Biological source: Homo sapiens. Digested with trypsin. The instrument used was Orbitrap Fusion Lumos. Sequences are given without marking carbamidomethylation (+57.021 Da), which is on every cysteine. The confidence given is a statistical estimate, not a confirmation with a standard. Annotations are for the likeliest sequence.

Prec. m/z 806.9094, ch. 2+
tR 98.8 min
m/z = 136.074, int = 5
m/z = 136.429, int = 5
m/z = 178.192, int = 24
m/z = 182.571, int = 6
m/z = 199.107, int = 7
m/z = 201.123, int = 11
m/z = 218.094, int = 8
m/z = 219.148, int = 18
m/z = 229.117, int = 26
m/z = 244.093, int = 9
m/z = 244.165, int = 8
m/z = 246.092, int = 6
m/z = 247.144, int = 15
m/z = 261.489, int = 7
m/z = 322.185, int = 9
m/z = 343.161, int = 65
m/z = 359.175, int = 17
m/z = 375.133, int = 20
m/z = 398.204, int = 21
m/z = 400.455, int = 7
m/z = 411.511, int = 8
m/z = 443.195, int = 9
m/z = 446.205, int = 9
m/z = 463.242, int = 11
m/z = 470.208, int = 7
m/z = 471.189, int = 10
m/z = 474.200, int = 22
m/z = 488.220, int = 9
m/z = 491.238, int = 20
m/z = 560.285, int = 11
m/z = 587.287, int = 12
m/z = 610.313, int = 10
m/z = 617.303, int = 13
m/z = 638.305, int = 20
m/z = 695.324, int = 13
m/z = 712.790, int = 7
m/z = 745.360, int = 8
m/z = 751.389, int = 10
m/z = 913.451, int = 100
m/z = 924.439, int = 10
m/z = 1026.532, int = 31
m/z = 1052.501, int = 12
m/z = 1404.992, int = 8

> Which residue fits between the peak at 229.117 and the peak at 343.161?
Gap 114.044: asparagine (N), residue mass 114.043.

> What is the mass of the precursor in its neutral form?
Applying (m/z − 1.00728) × 2 yields 1611.804 Da.

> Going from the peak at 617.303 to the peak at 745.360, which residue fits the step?
Spacing 128.057 -> glutamine (Q), residue mass 128.059.

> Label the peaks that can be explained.
- y5, 560.285
- y6, 617.303
- y7, 745.360
- y9, 913.451
- y10, 1026.532
- b2, 229.117
- b3, 343.161
- b4, 474.200
- b5, 587.287
- a2, 201.123
- a4, 446.205
- int NM-CO, 218.094
- int EN, 244.093
- int NM, 246.092
- int NMI, 359.175
- int ENM, 375.133
- int PAQGH, 491.238
- int PAQGHF, 638.305

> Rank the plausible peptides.
VENMIIPAQGHFGIS
Probability correct: 0.99

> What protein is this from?
Protein ERGIC-53 (LMAN1, P49257), residues 233 to 247.

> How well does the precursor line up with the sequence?
Referenced to the computed m/z of 806.9112, the error is -2.3 ppm.

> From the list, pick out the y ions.
y5, y6, y7, y9 and y10.

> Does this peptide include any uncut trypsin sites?
None present.